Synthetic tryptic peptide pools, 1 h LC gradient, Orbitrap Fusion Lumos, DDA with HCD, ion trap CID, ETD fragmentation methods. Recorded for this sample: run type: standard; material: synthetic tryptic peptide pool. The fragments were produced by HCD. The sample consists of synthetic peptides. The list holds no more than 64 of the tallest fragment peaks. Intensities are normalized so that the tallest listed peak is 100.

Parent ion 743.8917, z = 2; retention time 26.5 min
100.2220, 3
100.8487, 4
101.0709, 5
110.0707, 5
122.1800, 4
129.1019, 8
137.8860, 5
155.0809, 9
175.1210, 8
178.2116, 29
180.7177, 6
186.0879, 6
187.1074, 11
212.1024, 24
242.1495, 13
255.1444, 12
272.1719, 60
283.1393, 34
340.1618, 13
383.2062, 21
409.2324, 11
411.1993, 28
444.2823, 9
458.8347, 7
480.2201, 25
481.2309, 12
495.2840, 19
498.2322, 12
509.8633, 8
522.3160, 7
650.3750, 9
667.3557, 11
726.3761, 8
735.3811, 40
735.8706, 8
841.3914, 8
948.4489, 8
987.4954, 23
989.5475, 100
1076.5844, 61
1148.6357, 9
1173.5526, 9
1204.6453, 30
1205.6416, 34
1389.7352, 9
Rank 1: PGGAGASPELQLHPR
Chance of being right: 0.99
Precursor error: +0.0 ppm
Intensity explained: 79%
What each peak is:
100.2220, 3 [?]
100.8487, 4 [?]
101.0709, 5 [imm(Q)]
110.0707, 5 [imm(H)]
122.1800, 4 [?]
129.1019, 8 [?]
137.8860, 5 [?]
155.0809, 9 [b2]
175.1210, 8 [y1]
178.2116, 29 [?]
180.7177, 6 [?]
186.0879, 6 [internal GGA]
187.1074, 11 [?]
212.1024, 24 [b3]
242.1495, 13 [internal LQ]
255.1444, 12 [y2-NH3]
272.1719, 60 [y2]
283.1393, 34 [b4]
340.1618, 13 [b5]
383.2062, 21 [a6]
409.2324, 11 [y3]
411.1993, 28 [b6]
444.2823, 9 [?]
458.8347, 7 [?]
480.2201, 25 [b7-H2O]
481.2309, 12 [b7-H2O M+1]
495.2840, 19 [y8^2+]
498.2322, 12 [b7]
509.8633, 8 [?]
522.3160, 7 [y4]
650.3750, 9 [y5]
667.3557, 11 [?]
726.3761, 8 [?]
735.3811, 40 [parent-NH3^2+]
735.8706, 8 [parent-NH3^2+ M+1]
841.3914, 8 [?]
948.4489, 8 [b11-NH3]
987.4954, 23 [?]
989.5475, 100 [y8]
1076.5844, 61 [y9]
1148.6357, 9 [?]
1173.5526, 9 [?]
1204.6453, 30 [y11]
1205.6416, 34 [y11 M+1]
1389.7352, 9 [y14]